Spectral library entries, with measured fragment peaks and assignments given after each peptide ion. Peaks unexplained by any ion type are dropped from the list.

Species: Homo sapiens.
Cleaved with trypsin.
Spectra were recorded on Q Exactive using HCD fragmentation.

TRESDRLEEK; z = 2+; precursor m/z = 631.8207
129.102 42 y1-H2O
147.112 22 y1
241.129 14 b2-NH3
258.144 14 y2-H2O
276.155 20 y2
387.185 25 y3-H2O
405.198 21 y3
494.246 29 b8++
518.279 11 y4
558.766 46 b9++
589.256 39 b5
622.813 72 precursor-H2O++
623.307 100 precursor-NH3++
674.380 27 y5
876.438 10 y7
970.456 13 b8-NH3
1005.476 20 y8
Confidence: high

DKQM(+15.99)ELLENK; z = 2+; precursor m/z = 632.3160
101.071 5 immonium Q
102.055 4 immonium E
129.102 100 y1-H2O
130.086 13 y1-NH3
147.112 24 y1
226.118 48 b2-H2O
227.102 6 b2-NH3
244.129 36 b2
261.155 53 y2
354.177 9 b3-H2O
355.160 8 b3-NH3
372.187 31 b3
390.169 5 int M(+15.99)EL
390.198 17 y3
455.224 4 b4-CH4SO
501.748 5 y8-H2O++
503.282 22 y4
542.801 6 y9-CH4SO++
574.800 16 y9++
600.315 26 precursor-CH4SO++
616.365 12 y5
623.312 8 precursor-H2O++
623.805 14 precursor-NH3++
648.263 7 b5
697.349 6 b6-CH4SO
745.408 14 y6
761.347 15 b6
810.432 6 b7-CH4SO
828.443 22 y7-CH4SO
874.432 13 b7
892.442 19 y7
939.476 20 b8-CH4SO
956.502 19 y8-CH4SO
1002.488 5 y8-H2O
1003.476 25 b8
1020.497 21 y8
1117.508 5 b9
1118.506 5 b9 M+1
Confidence: high

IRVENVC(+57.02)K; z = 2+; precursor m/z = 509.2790
101.107 4 immonium K
102.055 12 immonium E
112.087 5 immonium R-NH3
129.102 100 y1-H2O
130.086 34 y1-NH3
133.043 49 immonium C(cam)
147.113 49 y1
253.166 12 b2-NH3
270.192 6 b2
289.133 14 y2-H2O
290.116 10 y2-NH3
306.676 5 b5++
307.143 57 y2
498.302 16 b4
500.765 14 precursor-NH3++
520.255 6 y4
595.319 5 b5-NH3
612.345 85 b5
683.418 96 a6
694.390 4 b6-NH3
711.413 82 b6
748.366 10 y6
843.447 23 a7
871.444 30 b7
Confidence: high

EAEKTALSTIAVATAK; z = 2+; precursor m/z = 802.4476
102.055 8 a1
129.102 100 y1-H2O
130.086 7 y1-NH3
147.112 16 y1
173.092 12 a2
183.076 15 b2-H2O
201.087 18 b2
218.150 19 y2
240.134 51 int EK-H2O
258.144 13 int EK
312.118 7 b3-H2O
319.197 27 y3
330.129 15 b3
372.223 5 y4-H2O
373.206 5 y4-NH3
390.234 36 y4
414.270 6 int KTAL
440.213 10 b4-H2O
458.223 13 b4
489.302 16 y5
513.776 10 b10-H2O++
522.782 5 b10++
541.260 21 b5-H2O
543.312 6 y6-NH3
549.295 9 b11-H2O++
558.299 13 b11++
559.271 23 b5
560.339 23 y6
612.297 15 b6-H2O
630.306 15 b6
637.885 30 y13++
673.423 9 y7
702.407 8 y14++
725.378 9 b7-H2O
737.925 5 y15++
743.392 12 b7
774.471 17 y8
793.441 57 precursor-H2O++
861.501 70 y9
913.458 7 b9-H2O
931.470 9 b9
974.585 53 y10
1045.623 75 y11
1097.587 6 b11-H2O
1115.589 13 b11
1128.660 17 y12-H2O
1146.669 97 y12
1274.767 11 y13
Confidence: high

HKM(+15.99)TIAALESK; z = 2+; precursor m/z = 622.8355
102.055 4 immonium E
110.071 100 immonium H
129.102 89 y1-H2O
130.086 13 y1-NH3
147.112 25 y1
216.134 13 y2-H2O
234.144 74 y2
248.150 24 b2-H2O
266.161 46 b2
345.176 18 y3-H2O
363.186 17 y3
385.205 6 b7++
413.195 3 b3
476.270 13 y4
506.268 3 b9++
514.243 4 b4
522.308 10 y10-CH4SO++
547.307 10 y5
554.306 23 y10++
563.329 3 b5-CH4SO
590.836 71 precursor-CH4SO++
599.330 6 a5
609.314 4 b5-H2O
613.831 16 precursor-H2O++
618.344 18 y6
627.327 6 b5
634.366 4 b6-CH4SO
698.363 8 b6
705.402 7 b7-CH4SO
731.427 9 y7
751.392 4 b7-H2O
769.400 17 b7
818.487 11 b8-CH4SO
832.476 20 y8
854.488 3 a8
882.484 12 b8
915.512 68 y9-CH4SO
947.526 20 b9-CH4SO
961.501 4 y9-H2O
979.509 41 y9
1011.526 20 b9
1034.556 5 b10-CH4SO
1043.606 18 y10-CH4SO
1098.559 4 b10
1107.607 9 y10
Confidence: high

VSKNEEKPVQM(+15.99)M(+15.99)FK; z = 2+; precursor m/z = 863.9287
129.102 51 y1-H2O
294.180 10 y2
315.202 4 b3
373.134 8 int NEE
411.233 3 b4-H2O
412.217 3 b4-NH3
429.245 13 b4
441.215 4 y3
524.254 7 y4-CH4SO
558.287 15 b5
588.255 4 y4
652.310 8 y5-CH4SO
669.317 3 b6-H2O
687.328 15 b6
716.305 4 y5
738.876 11 y12-CH4SO++
770.875 9 y12++
782.398 12 y13-CH4SO++
798.400 3 b7-NH3
814.399 8 y13++
815.423 23 b7
831.927 100 precursor-CH4SO++
848.431 48 y7-CH4SO
854.916 3 precursor-H2O++
912.429 35 y7
976.522 11 y8-CH4SO
1011.544 9 b9
1040.523 11 y8
1105.566 12 y9-CH4SO
1139.602 3 b10
1169.563 9 y9
1234.605 11 y10-CH4SO
1286.638 3 b11
1348.645 10 y11-CH4SO
1412.645 4 y11
Confidence: high